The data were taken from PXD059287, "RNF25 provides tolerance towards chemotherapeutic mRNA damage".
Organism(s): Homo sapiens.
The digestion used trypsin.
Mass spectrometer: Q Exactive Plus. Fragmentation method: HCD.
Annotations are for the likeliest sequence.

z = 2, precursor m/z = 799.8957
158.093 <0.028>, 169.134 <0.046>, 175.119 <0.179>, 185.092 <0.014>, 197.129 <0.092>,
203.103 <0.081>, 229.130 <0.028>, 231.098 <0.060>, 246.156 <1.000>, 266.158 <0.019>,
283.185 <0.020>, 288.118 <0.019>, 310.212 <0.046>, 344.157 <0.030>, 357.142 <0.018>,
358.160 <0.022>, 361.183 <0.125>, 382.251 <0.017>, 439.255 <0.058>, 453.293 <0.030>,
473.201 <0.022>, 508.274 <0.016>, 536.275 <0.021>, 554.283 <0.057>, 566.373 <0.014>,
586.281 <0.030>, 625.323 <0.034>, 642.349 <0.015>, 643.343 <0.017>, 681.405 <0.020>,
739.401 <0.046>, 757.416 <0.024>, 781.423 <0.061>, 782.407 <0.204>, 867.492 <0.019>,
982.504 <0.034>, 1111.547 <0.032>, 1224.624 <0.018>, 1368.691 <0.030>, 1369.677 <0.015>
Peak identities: 283.185 = y2; 382.251 = y3; 453.293 = y4; 566.373 = y5; 681.405 = y6; 867.492 = y7; 982.504 = y8; 1111.547 = y9; 1224.624 = y10; 1368.691 = y12; 231.098 = b2; 288.118 = b3; 266.158 = y2-NH3; 357.142 = b4-H2O; 203.103 = a2
Top hit: TEGSLEDWDIAVQK(+8)
Confidence in the match: confident
Formula: C63[13C]6H107N15[15N]2O26; Precursor error: +3.3 ppm; Species: Homo sapiens; Precursor neutral mass: 1597.777 Da; Stretches of unproven order: T1-E2, Q13-K14